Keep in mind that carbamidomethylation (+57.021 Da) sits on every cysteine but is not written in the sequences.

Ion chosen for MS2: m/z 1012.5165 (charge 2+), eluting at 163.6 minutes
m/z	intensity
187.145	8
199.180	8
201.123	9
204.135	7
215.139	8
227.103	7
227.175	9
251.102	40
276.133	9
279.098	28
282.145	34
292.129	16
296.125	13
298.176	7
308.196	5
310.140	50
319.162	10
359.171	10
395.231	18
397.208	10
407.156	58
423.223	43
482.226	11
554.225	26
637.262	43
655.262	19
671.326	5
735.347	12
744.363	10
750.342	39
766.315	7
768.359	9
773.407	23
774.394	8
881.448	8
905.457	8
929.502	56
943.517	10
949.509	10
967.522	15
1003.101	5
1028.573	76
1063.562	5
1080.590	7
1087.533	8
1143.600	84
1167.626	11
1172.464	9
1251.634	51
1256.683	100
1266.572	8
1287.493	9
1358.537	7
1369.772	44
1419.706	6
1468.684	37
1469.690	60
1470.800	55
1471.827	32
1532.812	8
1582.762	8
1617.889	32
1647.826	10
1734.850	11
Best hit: DYQFTILDVRPALDSLSA
Match probability: 99%
Other possibilities: none close
Mods: none | Monoisotopic mass: 2023.0262 Da | Precursor mass error: -3.8 ppm | Matched intensity: 64% | From protein: Holocytochrome c-type synthase (HCCS, P53701) | Precursor neutral mass: 2023.018 Da | Order not shown by the fragments: D1-Y2, P11-A12, L16-A18
Labelled peaks:
- internal-TI-CO, 187.145
- internal-IL-CO, 199.180
- internal-SL, 201.123
- internal-TI, 215.139
- internal-IL, 227.175
- a2, 251.102
- internal-QF, 276.133
- b2, 279.098
- internal-YQ, 292.129
- internal-PALD, 397.208
- b3, 407.156
- b4, 554.225
- b5-H2O, 637.262
- b5, 655.262
- b6-H2O, 750.342
- b6, 768.359
- y8, 773.407
- b7, 881.448
- y9, 929.502
- y10, 1028.573
- y11, 1143.600
- b10, 1251.634
- y12, 1256.683
- y13, 1369.772
- b12, 1419.706
- y14, 1470.800
- b13, 1532.812
- y15, 1617.889
- b14, 1647.826
- b15, 1734.850

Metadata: The sample material stems from Homo sapiens. Sample details: run type: fraction series; material: cell lysate tryptic digest; method: 2D SCX-RP UHPLC-MS/MS, long gradients; fraction: SCX 10 mM salt step. The fragmentation method was HCD.